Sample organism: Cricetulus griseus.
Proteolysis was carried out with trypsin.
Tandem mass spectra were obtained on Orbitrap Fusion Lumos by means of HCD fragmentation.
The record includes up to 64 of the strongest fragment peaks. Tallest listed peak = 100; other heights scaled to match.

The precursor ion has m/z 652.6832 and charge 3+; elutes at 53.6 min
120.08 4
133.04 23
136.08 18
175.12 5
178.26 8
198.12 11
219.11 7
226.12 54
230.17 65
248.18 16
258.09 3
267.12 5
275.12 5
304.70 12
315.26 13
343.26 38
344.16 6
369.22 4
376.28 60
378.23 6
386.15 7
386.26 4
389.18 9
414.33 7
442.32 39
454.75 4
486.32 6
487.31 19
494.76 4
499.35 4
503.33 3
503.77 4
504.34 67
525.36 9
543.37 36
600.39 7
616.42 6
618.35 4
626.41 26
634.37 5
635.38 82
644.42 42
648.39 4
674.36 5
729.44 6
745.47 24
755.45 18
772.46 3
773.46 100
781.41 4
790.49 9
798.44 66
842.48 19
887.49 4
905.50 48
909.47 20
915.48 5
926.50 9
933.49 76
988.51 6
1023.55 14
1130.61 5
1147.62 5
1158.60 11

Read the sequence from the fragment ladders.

A neutral mass of 1955.028 Da follows from the precursor at m/z 652.6832 with charge 3+.

Stepping through the y ions from the C-terminus, beginning from water plus a proton (19.018):
y1 376.28: +357.26 = K(+229.16)
y2 504.34: +128.06 = Q
y3 635.38: +131.04 = M
y4 798.44: +163.06 = Y
y5 926.50: +128.06 = Q
y6 1023.55: +97.05 = P
The whole peptide (MH+) lies 932.49 above the last y ion, matching residues not identified by this step

b series read N-terminus first; origin at a proton (1.007):
b1 343.26: +342.25 = L/I with the terminal +229.16
b2 442.32: +99.06 = V
b3 543.37: +101.05 = T
b4 644.42: +101.05 = T
b5 773.46: +129.04 = E
b6 933.49: +160.03 = C(+57.02)
b8 1158.60: +225.11 = a mass that would fit P + Q

Peptide matched to the spectrum: [TMT6plex]-LVTTEC[Carbamidomethyl]PQYMQK[TMT6plex], computed mass 1955.026 Da. Note that the steps do not separate L from I.

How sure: confident
Interpreted peaks: {"376.28": "y1 +K[TMT6plex]", "504.34": "y2 +Q", "635.38": "y3 +M", "798.44": "y4 +Y", "926.50": "y5 +Q", "1023.55": "y6 +P", "343.26": "b1 +[TMT6plex]-L", "442.32": "b2 +V", "543.37": "b3 +T", "644.42": "b4 +T", "773.46": "b5 +E", "933.49": "b6 +C[Carbamidomethyl]", "1158.60": "b8 +PQ", "486.32": "y2-H2O", "487.31": "y2-NH3", "618.35": "y3-NH3", "781.41": "y4-NH3", "909.47": "y5-NH3", "503.77": "y6-NH3++", "525.36": "b3-H2O", "626.41": "b4-H2O", "755.45": "b5-H2O", "915.48": "b6-H2O", "315.26": "a1", "414.33": "a2", "616.42": "a4", "745.47": "a5", "905.50": "a6", "1130.61": "a8", "198.12": "PQ-CO internal", "226.12": "PQ internal", "258.09": "C[Carbamidomethyl]P internal", "386.15": "C[Carbamidomethyl]PQ internal", "389.18": "PQY internal", "133.04": "immonium C(cam)", "136.08": "immonium Y", "230.17": "tag ion"}